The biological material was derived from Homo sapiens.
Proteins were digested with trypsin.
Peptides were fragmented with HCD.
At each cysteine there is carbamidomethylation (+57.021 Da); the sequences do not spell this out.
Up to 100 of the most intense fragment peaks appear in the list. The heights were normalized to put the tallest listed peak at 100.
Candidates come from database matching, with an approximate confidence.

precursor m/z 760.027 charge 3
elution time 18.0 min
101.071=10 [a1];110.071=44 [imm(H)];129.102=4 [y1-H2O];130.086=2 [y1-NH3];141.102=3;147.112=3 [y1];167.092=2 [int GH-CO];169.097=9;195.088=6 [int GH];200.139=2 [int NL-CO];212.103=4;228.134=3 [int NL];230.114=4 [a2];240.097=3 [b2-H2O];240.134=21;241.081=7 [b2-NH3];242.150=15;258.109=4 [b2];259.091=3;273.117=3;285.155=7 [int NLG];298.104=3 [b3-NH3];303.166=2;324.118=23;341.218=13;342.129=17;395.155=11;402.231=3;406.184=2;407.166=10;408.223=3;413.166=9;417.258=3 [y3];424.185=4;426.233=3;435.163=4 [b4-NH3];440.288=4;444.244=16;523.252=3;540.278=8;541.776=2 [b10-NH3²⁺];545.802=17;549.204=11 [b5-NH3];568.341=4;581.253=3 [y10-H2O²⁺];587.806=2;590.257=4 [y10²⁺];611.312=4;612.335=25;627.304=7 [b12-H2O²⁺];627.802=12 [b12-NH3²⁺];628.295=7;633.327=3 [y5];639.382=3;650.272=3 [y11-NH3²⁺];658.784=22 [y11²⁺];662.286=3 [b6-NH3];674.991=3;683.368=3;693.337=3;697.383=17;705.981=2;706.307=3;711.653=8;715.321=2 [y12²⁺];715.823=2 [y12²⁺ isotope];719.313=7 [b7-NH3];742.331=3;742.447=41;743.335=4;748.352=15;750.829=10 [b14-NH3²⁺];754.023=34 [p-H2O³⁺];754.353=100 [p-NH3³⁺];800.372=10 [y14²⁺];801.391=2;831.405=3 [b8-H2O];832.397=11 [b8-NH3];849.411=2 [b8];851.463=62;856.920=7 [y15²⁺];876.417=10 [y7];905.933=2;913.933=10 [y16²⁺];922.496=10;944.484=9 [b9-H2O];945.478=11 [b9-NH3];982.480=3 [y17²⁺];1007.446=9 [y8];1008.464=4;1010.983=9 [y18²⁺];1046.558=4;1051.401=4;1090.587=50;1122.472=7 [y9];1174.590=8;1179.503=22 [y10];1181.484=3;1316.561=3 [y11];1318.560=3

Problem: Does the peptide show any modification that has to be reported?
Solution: No.

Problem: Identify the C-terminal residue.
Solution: Lysine, symbol K.

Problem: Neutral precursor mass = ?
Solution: It comes to 2277.059 Da, via (m/z − 1.00728) × 3.

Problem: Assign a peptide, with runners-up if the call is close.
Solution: QEGHNLGLLHGDMDQSERNK (99%)

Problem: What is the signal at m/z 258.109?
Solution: m/z 258.109: b2, the first 2 residues (QE), charge 1+.

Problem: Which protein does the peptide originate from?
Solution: ATP-dependent RNA helicase DDX42 (DDX42, Q86XP3), residues 520 to 539.

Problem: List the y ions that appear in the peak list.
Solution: y1, y3, y5, y7, y8, y9, y10, y11, y12, y14, y15, y16, y17 and y18.